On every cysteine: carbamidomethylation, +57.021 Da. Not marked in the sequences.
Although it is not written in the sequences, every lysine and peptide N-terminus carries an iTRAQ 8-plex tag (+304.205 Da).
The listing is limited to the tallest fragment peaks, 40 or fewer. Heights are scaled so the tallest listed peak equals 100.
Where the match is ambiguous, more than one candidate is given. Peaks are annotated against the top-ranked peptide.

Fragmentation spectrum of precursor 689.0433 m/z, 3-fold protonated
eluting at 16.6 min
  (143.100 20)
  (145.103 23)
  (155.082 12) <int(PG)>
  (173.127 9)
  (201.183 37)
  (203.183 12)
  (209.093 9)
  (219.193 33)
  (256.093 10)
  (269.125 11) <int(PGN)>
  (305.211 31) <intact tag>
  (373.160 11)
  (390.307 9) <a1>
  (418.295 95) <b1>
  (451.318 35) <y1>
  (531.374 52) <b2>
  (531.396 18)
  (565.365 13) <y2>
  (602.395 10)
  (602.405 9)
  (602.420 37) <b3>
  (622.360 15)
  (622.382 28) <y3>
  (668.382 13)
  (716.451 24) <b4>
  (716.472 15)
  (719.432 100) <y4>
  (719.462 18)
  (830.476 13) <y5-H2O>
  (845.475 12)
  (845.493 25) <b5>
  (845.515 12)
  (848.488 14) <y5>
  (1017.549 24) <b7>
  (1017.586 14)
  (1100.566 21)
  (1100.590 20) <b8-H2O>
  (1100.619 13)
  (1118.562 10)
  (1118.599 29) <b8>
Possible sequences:
#1 LLANEGDTVEPGNK (prob. 0.99)
Modified residues: only the fixed ones
Monoisotopic mass: 2064.1313 Da
Mass error: -11.2 ppm
Bond coverage: 12 of 13
Neutral mass: 2064.108 Da

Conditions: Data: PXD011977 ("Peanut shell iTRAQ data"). Derived from Arachis hypogaea. Sample conditions: run type: fraction series; material: shell; extract: high-pH reversed-phase peptide fraction; itraq channels: mixed treatment conditions. Digestion enzyme: trypsin. MS used: TripleTOF 5600.